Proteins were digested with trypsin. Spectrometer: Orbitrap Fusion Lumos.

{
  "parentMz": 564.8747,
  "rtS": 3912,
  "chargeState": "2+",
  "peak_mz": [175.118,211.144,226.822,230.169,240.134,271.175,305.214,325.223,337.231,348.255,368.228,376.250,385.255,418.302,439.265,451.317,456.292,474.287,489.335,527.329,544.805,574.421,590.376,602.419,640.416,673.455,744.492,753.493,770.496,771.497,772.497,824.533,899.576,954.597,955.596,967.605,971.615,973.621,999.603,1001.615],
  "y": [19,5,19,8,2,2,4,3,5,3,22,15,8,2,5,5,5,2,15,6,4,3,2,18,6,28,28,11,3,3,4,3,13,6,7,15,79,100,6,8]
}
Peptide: [TMTpro]-ALIAAPLR, 65%; alternatively [TMTpro]-ALLAAPLR, 35%
The I/L forms fit the peaks equally well.
What each peak is (first sequence): y1 175.118 | internal AAP 240.134 | y2-NH3 271.175 | cleaved tag 305.214 | a1 348.255 | y3-NH3 368.228 | b1 376.250 | y3 385.255 | y4-NH3 439.265 | y4 456.292 | b2 489.335 | y5 527.329 | a3 574.421 | b3 602.419 | y6 640.416 | b4 673.455 | b5 744.492 | y7 753.493